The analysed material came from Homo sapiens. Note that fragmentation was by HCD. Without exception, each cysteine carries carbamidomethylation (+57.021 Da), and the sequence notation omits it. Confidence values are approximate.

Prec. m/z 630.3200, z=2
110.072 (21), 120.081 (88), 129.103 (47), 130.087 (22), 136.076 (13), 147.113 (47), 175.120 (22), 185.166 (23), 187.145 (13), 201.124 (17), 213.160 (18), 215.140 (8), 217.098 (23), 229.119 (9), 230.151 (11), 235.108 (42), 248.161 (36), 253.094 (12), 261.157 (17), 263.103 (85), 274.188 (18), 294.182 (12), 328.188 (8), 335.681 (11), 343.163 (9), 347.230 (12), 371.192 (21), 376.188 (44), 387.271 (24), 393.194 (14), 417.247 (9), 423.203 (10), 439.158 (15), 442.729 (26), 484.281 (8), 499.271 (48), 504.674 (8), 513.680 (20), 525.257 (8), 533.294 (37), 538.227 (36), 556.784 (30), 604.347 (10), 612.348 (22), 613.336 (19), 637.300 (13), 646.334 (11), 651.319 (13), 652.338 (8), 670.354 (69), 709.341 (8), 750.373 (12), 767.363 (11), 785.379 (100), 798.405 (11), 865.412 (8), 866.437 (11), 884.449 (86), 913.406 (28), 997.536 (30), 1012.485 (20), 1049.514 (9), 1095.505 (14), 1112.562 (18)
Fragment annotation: y1 +K (147.113); y2 +T (248.161); y3 +V (347.230); y5 +GE (533.294); y6 +H (670.354); y6^2 (335.681); y7 +D (785.379); y7^2 (393.194); y8 +V (884.449); y8^2 (442.729); y9 +I (997.536); y9^2 (499.271); y10 +D (1112.562); y10^2 (556.784); b2 +FD (263.103); b3 +I (376.188); b8 (913.406); b9 +V (1012.485); y1-H2O (129.103); y1-NH3 (130.087); y2-H2O (230.151); y6-H2O (652.338); y7-H2O (767.363); y8-H2O (866.437); b10-H2O (1095.505); a2 (235.108); IV-CO internal (185.166); VT internal (201.124); IV internal (213.160); DI internal (229.119); DH internal (253.094); DIV internal (328.188); HGEV internal (423.203); DHGE internal (439.158); immonium H (110.072); immonium F (120.081)
Candidate: FDIVDHGEVTK
Reliability: very high, 99%
Alternative assignments: none in contention
Elemental formula: C56H86N14O19; Precursor mass error: +4.8 ppm; Protein's organism: Homo sapiens; Observed mass: 1258.625 Da; Order not shown by the fragments: G7-E8